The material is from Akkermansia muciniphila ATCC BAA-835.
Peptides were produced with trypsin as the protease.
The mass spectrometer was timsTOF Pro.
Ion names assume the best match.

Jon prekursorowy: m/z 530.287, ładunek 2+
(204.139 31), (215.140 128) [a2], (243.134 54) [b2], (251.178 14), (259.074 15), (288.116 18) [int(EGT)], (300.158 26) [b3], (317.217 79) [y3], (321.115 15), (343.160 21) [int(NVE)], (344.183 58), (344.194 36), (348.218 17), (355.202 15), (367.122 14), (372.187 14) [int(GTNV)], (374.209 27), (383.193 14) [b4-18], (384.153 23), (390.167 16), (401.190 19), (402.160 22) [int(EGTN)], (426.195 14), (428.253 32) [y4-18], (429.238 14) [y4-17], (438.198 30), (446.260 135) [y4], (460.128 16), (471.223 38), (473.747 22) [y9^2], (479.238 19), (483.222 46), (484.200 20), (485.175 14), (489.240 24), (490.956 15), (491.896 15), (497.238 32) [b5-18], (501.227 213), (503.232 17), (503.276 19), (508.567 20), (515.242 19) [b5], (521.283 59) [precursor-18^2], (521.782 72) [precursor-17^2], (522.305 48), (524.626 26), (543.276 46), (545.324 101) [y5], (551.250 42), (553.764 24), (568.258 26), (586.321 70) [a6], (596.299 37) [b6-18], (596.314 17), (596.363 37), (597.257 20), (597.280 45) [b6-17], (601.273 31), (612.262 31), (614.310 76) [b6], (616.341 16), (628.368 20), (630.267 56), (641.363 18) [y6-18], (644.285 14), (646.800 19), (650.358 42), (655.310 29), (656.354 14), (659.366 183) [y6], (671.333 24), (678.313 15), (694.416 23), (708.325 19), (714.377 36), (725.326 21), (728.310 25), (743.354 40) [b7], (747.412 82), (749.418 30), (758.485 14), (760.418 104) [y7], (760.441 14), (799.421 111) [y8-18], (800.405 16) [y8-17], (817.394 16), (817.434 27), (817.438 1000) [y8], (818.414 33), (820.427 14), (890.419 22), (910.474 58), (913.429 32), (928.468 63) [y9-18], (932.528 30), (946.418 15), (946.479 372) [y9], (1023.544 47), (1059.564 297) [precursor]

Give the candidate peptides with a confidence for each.
LEGTNVEIGK [99%]

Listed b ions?
b2, b3, b5, b6 and b7.

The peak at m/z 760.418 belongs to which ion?
Peak at m/z 760.418, assigned y7: the last 7 residues (TNVEIGK), charge 1+.

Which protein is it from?
Succinate--CoA ligase [ADP-forming] subunit beta (sucC, B2UMH5), residues 356 to 365.

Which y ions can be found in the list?
y3, y4, y5, y6, y7, y8 and y9.